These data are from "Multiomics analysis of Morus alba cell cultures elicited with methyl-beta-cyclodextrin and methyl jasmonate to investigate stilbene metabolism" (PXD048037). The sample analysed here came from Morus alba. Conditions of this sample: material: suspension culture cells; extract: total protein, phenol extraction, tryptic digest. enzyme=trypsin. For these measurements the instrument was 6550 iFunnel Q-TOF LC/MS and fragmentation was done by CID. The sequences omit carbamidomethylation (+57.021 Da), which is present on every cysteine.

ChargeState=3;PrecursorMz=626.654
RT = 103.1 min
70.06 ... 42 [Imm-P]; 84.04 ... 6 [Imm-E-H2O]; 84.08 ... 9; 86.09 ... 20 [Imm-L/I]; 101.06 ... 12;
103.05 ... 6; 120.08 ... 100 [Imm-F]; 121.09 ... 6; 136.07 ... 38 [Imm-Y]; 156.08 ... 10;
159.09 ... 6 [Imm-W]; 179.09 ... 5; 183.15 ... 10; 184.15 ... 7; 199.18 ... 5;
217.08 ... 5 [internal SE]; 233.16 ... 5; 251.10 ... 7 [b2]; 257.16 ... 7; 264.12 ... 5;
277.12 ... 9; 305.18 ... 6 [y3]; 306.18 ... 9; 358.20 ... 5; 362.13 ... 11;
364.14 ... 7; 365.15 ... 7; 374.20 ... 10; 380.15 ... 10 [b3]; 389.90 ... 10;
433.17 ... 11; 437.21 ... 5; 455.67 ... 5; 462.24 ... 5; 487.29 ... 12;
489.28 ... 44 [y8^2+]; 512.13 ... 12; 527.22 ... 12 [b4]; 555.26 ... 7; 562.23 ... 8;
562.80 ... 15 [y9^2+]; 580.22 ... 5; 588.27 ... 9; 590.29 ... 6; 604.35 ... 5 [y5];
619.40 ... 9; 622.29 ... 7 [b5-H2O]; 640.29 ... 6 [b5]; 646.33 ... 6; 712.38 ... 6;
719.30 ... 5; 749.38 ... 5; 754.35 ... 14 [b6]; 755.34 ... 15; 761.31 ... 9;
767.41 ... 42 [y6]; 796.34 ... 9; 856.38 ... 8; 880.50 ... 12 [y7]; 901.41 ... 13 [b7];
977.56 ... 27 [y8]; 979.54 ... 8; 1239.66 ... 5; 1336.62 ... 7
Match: YSEFINFPIYLWASK
Confidence in the match: 99%
Lower-ranked matches: none
Molecular formula: C94H128N18O23; Calculated mass: 1876.9400 Da; Explained intensity: 57%; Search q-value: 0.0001; Protein match: Endoplasmin homolog (L484_021880, W9SBY5); Observed mass: 1876.940 Da